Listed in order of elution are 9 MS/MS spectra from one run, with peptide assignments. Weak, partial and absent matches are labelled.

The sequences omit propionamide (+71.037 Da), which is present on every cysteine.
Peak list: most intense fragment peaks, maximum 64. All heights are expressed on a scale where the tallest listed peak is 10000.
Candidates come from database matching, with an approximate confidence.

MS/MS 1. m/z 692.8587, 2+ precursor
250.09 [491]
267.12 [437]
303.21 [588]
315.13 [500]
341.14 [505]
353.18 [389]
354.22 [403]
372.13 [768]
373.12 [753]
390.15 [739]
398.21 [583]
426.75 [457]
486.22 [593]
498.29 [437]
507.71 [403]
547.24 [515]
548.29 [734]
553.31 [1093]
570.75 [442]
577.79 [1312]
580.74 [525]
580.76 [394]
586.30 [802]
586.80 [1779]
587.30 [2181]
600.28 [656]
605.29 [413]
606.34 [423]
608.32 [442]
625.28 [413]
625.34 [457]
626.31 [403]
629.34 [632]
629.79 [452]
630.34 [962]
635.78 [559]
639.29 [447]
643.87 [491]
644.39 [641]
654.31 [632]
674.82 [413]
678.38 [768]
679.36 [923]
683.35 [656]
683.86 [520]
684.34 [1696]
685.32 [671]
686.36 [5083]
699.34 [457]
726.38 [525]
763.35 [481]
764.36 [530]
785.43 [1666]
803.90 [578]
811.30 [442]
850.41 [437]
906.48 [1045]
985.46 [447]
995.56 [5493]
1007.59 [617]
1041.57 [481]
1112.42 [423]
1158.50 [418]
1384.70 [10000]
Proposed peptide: CSQPLVGPNDKR, 90%
Formula: C57H97N19O19S; Bonds covered: 4 of 11; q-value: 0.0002
Labelled peaks:
372.13: b3-18
373.12: b3-17
390.15: b3
498.29: y9^2
553.31: y10-18^2
600.28: b5
629.34: y5
684.34: p-17^2
686.36: y6
699.34: b6
785.43: y7
995.56: y9
1384.70: p

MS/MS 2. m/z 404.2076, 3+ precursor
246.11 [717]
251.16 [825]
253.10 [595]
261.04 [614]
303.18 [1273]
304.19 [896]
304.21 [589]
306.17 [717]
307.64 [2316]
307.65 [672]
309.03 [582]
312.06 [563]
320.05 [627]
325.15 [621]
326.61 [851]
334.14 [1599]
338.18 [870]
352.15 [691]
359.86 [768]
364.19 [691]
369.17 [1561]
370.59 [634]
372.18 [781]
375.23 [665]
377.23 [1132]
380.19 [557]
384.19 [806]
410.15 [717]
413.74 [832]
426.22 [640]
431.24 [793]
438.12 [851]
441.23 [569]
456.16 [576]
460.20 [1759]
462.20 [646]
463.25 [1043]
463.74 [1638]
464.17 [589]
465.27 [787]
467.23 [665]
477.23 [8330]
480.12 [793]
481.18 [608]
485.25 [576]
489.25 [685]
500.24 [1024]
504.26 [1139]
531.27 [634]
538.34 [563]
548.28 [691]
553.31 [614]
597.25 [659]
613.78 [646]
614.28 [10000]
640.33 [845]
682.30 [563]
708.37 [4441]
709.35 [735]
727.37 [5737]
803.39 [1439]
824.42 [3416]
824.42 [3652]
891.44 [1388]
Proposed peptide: DGLTPLHCGAR, 99%
Formula: C50H83N17O16S; Bonds covered: 5 of 10; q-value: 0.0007
Labelled peaks:
303.18: y3
307.64: y5^2
364.19: y6^2
369.17: b4-18
460.20: y4-17
477.23: y4
597.25: y5-17
614.28: y5
727.37: y6
824.42: y7

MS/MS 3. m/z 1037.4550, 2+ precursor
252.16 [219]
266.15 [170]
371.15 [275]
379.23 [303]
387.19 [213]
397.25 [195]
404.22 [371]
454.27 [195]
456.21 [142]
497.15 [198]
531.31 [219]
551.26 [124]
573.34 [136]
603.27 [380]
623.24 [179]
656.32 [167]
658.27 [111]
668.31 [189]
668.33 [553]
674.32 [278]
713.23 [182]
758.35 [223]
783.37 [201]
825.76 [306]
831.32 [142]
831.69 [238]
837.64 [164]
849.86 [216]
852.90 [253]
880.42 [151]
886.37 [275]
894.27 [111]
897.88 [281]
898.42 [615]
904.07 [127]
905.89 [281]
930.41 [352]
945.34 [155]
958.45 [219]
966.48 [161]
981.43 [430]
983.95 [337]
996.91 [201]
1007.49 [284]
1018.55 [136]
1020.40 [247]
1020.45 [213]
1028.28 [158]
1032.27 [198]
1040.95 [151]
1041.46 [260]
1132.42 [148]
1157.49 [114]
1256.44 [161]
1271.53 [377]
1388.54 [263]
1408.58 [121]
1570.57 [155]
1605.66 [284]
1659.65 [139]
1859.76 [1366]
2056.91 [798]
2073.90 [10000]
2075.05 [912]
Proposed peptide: LTSIGSDEDEETETYQEK, 90%
Formula: C85H132N20O40; Bonds covered: 6 of 17; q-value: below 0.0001
Labelled peaks:
387.19: y3-17
397.25: b4-18
404.22: y3
454.27: b5-18
656.32: b7-18
668.33: y5
880.42: y7-18
898.42: y7
930.41: y16^2
1271.53: y10
1659.65: y14
1859.76: y16
2073.90: p

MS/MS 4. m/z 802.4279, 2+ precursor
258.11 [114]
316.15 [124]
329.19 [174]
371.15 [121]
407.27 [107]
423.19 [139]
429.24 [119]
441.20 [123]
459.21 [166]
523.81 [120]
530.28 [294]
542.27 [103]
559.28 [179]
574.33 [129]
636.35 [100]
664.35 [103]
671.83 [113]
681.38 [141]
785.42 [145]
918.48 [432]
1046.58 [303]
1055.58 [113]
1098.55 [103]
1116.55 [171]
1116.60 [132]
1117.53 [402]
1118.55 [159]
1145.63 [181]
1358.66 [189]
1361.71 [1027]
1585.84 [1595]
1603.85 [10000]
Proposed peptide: ELSEVKDSLDIEVK, 90%
Formula: C69H118N16O27; Bonds covered: 6 of 13; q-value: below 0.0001
Labelled peaks:
441.20: b4-18
459.21: b4
918.48: y8
1046.58: y9
1098.55: b10-18
1116.55: b10
1145.63: y10
1358.66: b12
1361.71: y12
1603.85: p

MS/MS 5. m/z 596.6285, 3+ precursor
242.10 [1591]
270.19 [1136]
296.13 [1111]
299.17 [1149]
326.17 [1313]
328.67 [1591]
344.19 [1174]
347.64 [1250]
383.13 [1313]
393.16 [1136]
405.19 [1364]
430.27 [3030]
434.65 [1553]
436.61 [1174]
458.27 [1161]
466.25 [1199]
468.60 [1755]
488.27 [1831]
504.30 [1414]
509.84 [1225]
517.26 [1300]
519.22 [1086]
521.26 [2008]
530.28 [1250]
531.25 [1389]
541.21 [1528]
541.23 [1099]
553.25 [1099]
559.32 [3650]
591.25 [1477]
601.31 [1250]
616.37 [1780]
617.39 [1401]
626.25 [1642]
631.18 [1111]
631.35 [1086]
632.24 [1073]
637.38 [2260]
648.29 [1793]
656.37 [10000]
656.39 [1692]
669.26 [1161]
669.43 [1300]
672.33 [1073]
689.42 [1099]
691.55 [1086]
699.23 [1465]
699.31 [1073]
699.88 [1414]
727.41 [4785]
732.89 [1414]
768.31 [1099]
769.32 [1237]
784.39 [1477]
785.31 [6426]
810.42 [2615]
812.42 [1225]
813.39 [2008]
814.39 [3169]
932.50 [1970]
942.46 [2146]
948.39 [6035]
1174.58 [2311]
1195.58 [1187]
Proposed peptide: EPCGTPEYLAPEVVGR, 90%
Formula: C78H122N20O26S; Bonds covered: 7 of 15; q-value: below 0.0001
Labelled peaks:
326.17: int PEV
430.27: y4
521.26: y14^3
541.21: b5-18
559.32: y5
656.37: y6
727.41: y7
785.31: b7
948.39: b8

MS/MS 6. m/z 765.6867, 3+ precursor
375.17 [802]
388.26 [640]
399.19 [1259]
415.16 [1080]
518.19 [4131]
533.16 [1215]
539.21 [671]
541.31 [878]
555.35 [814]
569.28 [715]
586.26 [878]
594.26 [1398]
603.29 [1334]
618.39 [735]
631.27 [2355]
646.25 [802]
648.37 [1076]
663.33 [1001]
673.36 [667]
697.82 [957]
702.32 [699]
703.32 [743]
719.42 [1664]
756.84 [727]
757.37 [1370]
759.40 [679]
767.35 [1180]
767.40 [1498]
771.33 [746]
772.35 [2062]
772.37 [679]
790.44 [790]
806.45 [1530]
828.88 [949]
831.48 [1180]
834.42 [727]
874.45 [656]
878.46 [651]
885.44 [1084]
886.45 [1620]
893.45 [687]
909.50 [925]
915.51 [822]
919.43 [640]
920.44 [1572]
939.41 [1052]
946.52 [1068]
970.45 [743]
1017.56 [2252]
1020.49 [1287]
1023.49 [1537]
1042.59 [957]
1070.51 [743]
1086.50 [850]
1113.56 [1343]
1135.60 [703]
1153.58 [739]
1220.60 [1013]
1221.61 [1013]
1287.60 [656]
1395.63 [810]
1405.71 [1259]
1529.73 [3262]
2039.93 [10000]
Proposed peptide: (-17.03)-QGEYGLASICNGGGGASAM(+15.99)LIQK, 90%
Formula: C96H155N27O34S2; Bonds covered: 7 of 22; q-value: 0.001
Labelled peaks:
388.26: y3
518.19: b5
631.27: b6
648.37: y5
702.32: b7
719.42: y6
771.33: b8-18
806.45: y7

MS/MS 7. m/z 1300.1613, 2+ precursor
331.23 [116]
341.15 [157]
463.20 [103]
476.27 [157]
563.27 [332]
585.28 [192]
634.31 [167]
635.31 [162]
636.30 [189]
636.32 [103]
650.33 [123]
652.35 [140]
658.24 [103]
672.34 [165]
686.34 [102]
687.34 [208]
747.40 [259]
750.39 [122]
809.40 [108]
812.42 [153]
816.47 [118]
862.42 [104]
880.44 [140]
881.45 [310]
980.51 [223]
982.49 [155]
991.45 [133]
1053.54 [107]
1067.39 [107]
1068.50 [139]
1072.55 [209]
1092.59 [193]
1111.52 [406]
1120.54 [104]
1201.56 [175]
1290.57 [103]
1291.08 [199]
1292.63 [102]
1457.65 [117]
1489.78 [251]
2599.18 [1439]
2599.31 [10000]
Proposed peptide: GTGLQPGEEELPDIAPPLVTPDEPK, 60%
Labelled peaks:
585.28: y5
686.34: y6
881.45: y8-17
1092.59: y10
1111.52: b11
2599.31: p

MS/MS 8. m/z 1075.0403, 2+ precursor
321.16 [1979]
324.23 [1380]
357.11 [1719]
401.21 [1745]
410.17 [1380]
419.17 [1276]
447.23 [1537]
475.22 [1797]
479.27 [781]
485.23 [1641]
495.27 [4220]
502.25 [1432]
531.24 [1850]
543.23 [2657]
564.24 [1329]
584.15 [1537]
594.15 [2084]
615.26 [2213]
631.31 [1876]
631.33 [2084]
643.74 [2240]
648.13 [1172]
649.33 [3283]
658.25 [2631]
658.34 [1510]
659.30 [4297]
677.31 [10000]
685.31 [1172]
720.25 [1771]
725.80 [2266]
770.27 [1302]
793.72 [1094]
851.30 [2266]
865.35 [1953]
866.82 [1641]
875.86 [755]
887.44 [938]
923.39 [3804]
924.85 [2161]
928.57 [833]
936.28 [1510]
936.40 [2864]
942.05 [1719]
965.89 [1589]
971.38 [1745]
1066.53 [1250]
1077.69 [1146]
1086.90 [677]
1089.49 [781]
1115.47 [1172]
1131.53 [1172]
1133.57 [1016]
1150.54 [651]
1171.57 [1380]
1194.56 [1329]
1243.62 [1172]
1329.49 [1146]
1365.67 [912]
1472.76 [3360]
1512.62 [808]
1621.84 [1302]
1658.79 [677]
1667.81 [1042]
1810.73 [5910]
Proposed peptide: LGTEEFPLIDQTFYPNHK, 90%
Formula: C100H145N23O30; Bonds covered: 6 of 17; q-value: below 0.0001
Labelled peaks:
324.23: int PLI
401.21: b4
495.27: y4
649.33: a6
658.34: y5
659.30: b6-18
677.31: b6
887.44: b8
1066.53: p-17^2
1131.53: y9-18
1243.62: b11
1472.76: y12

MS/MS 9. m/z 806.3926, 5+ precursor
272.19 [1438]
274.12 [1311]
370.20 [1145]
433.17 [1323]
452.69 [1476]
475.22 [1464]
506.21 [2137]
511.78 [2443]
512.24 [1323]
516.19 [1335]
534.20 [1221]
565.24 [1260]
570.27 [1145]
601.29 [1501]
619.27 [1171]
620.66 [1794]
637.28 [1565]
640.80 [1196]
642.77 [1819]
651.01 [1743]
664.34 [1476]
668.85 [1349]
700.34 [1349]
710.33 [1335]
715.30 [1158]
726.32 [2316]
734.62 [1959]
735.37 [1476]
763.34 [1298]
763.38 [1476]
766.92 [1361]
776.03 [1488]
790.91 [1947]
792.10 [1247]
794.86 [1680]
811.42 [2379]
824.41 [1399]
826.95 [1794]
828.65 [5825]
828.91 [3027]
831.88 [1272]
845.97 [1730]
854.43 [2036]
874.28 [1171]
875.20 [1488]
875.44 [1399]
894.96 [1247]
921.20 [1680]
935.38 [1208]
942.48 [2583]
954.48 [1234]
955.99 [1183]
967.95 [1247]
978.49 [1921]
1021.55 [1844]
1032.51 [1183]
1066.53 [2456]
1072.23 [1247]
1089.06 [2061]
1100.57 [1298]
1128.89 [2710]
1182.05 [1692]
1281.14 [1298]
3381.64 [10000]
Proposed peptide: EMSWIADTYASTIGHYDINAHACVTGKPISQGGIHGR, 60%
Labelled peaks:
516.19: b4-18
534.20: b4
620.66: y18^3
790.91: y15^2
811.42: y8
894.96: y17^2
978.49: y19-18^2
1021.55: y10
3381.64: y32

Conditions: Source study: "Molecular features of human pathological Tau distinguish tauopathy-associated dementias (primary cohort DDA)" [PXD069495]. Taxon: Homo sapiens. Experimental condition: material: cerebral cortex; clinical group: Alzheimer disease; extract: sarkosyl-insoluble fraction. Enzymatic digestion was performed using trypsin. Acquisition was done on timsTOF Pro.